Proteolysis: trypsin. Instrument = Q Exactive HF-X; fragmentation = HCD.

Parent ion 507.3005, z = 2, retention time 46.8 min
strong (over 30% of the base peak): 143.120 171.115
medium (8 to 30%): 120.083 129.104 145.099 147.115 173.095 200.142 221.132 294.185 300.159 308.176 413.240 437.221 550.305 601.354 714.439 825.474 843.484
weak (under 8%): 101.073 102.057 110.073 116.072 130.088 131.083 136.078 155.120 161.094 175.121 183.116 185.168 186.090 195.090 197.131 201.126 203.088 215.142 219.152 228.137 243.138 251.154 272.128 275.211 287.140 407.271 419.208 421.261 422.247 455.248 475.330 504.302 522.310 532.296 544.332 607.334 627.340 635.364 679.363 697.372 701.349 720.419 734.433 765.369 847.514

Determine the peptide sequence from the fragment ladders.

Precursor: m/z 507.3005; charge: 2+; neutral mass: 1012.586 Da.

The y ions, taken from the C-terminus, build up from water plus a proton (19.018):
y1 147.115: +128.097 = K
y2 294.185: +147.070 = F
y3 407.271: +113.086 = L/I
y4 544.332: +137.061 = H
y5 601.354: +57.022 = G
y6 714.439: +113.085 = L/I
y7 843.484: +129.045 = E
MH+ - last y ion: 170.11 = possibly A + V, or G + L/I

The b ladder begins at 1.007 (a proton) and is read from the N-terminus:
b2 171.115: +170.108 = possibly A + V, or G + L/I
b3 300.159: +129.044 = E
b? 607.334: +307.175 = an open gap
b? 720.419: +113.085 = L/I
From the end of the b ladder to the whole peptide (MH+, less water): 275.16 = possibly F + K

The steps fix [170.108]ELGHLFK, where a mass stands for residues that they leave open. Any L could be I.

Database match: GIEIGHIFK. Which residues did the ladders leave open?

The gap of 170.108 is GI, calculated 170.106.
The whole peptide comes to 1012.571 Da, against 1012.586 measured.

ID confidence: very high
Marked peaks:
mz,ion
147.115,y1
294.185,y2
407.271,y3
544.332,y4
601.354,y5
714.439,y6
843.484,y7
422.247,y7++
171.115,b2
300.159,b3
607.334,b6
720.419,b7
129.104,y1-H2O
130.088,y1-NH3
825.474,y7-H2O
143.120,a2
195.090,internal GH
215.142,internal IE-CO
243.138,internal IE
251.154,internal HI
308.176,internal IGH
421.261,internal IGHI
437.221,internal EIGH
455.248,internal GHIF
102.057,imm E
110.073,imm H
120.083,imm F